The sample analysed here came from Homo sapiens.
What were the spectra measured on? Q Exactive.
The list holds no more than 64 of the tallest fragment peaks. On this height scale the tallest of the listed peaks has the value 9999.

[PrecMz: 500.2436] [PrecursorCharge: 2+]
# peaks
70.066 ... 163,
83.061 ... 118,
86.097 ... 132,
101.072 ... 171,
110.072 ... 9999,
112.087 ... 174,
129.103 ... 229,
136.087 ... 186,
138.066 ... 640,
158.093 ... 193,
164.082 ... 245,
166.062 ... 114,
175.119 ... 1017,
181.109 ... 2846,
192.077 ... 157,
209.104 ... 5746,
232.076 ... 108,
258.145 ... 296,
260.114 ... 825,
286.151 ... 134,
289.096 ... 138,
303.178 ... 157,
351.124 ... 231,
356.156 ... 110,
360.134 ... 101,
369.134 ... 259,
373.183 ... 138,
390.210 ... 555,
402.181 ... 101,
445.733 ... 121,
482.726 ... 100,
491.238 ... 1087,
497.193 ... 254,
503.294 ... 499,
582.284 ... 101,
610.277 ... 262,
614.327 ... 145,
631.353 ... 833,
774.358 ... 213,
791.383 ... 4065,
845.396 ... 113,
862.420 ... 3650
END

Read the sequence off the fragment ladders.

Precursor at m/z 500.2436 and 2+, hence neutral mass 998.473 Da.

With water plus a proton (19.018) as the starting point, the y ladder from the C-terminus reads:
y1 175.119: +156.101 = R
y2 303.178: +128.059 = Q
y3 390.210: +87.032 = S
y4 503.294: +113.084 = L/I
y5 631.353: +128.059 = Q
y6 791.383: +160.030 = C(+57.02)
y7 862.420: +71.037 = A
MH+ minus the last y ion: 137.06 = H

b series (read from the N-terminus; start 1.007, a proton):
b2 209.104: +208.097 = possibly A + H (order not shown)
b3 369.134: +160.030 = C(+57.02)
b4 497.193: +128.059 = Q
b5 610.277: +113.084 = L/I
Gap from the last b ion to MH+ - H2O: 371.19 = residues left unassigned

The assignment is HAC[Carbamidomethyl]QLSQR, and calculation gives its mass as 998.472 Da. Caveat: nothing in these steps tells L from I.

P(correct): 0.99
Peak annotations: [(86.097, "immonium L/I"), (101.072, "immonium Q"), (110.072, "immonium H"), (112.087, "immonium R-NH3"), (158.093, "y1-NH3"), (175.119, "y1"), (181.109, "a2"), (209.104, "b2"), (232.076, "AC[Carbamidomethyl] internal"), (286.151, "y2-NH3"), (289.096, "C[Carbamidomethyl]Q internal"), (303.178, "y2"), (351.124, "b3-H2O"), (360.134, "AC[Carbamidomethyl]Q internal"), (369.134, "b3"), (373.183, "y3-NH3"), (390.210, "y3"), (402.181, "C[Carbamidomethyl]QL internal"), (491.238, "p-H2O++"), (497.193, "b4"), (503.294, "y4"), (582.284, "a5"), (610.277, "b5"), (614.327, "y5-NH3"), (631.353, "y5"), (774.358, "y6-NH3"), (791.383, "y6"), (845.396, "y7-NH3"), (862.420, "y7")]